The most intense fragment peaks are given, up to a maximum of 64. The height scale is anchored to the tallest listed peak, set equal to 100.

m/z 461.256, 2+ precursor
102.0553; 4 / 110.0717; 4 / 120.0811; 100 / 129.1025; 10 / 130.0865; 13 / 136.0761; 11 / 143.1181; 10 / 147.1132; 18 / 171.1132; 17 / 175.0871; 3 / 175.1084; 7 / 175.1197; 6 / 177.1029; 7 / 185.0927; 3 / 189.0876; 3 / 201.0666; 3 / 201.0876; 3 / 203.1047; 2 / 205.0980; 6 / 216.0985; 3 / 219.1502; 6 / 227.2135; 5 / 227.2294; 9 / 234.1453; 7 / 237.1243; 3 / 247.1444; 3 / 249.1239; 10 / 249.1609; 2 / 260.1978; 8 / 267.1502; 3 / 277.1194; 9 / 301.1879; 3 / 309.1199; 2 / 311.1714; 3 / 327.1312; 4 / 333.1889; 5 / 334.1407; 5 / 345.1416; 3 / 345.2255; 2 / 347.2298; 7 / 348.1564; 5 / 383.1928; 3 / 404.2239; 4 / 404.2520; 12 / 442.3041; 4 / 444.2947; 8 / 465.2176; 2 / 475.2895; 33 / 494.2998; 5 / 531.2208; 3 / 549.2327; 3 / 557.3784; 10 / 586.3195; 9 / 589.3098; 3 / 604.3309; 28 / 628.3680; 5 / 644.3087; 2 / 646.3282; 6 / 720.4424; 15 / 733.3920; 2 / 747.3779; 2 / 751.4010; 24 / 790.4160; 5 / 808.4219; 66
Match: LGFEAGSIK
Posterior probability: 0.50
Alternatives: LGFEAGSLK (confidence 0.50)
These differ only by I and L, which have the same mass.
Neutral mass: 920.497 Da
Fragment assignments (top candidate): 147.1132 -> y1, 260.1978 -> y2, 347.2298 -> y3, 404.2520 -> y4, 475.2895 -> y5, 604.3309 -> y6, 751.4010 -> y7, 808.4219 -> y8, 171.1132 -> b2, 129.1025 -> y1-H2O, 130.0865 -> y1-NH3, 586.3195 -> y6-H2O, 733.3920 -> y7-H2O, 790.4160 -> y8-H2O, 644.3087 -> b7-H2O, 143.1181 -> a2, 177.1029 -> internal GF-CO, 201.0876 -> internal EA, 205.0980 -> internal GF, 216.0985 -> internal AGS, 249.1239 -> internal FE-CO, 277.1194 -> internal FE, 334.1407 -> internal GFE, 345.1416 -> internal EAGS, 348.1564 -> internal FEA, 102.0553 -> Imm-E, 120.0811 -> Imm-F
Another precursor seems to contribute: TTYLVLGR (2+), giving 175.1197 -> y1, 203.1047 -> b2, 345.2255 -> y3, 444.2947 -> y4, 557.3784 -> y5, 720.4424 -> y6

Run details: Source species: Danio rerio. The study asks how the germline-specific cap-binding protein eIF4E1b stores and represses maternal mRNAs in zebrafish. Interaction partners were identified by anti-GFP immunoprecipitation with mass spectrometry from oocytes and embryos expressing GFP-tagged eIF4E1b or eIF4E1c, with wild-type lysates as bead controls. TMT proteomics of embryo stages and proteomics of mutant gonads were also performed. Anti-GFP agarose immunoprecipitation from oocyte or embryo lysates, on-bead tryptic digestion; nanoLC (PepMap C18, 120 min gradient) on Orbitrap Exploris 480 or Orbitrap Eclipse with FAIMS, data-dependent acquisition. Protease used: trypsin. Fragmentation mode: HCD.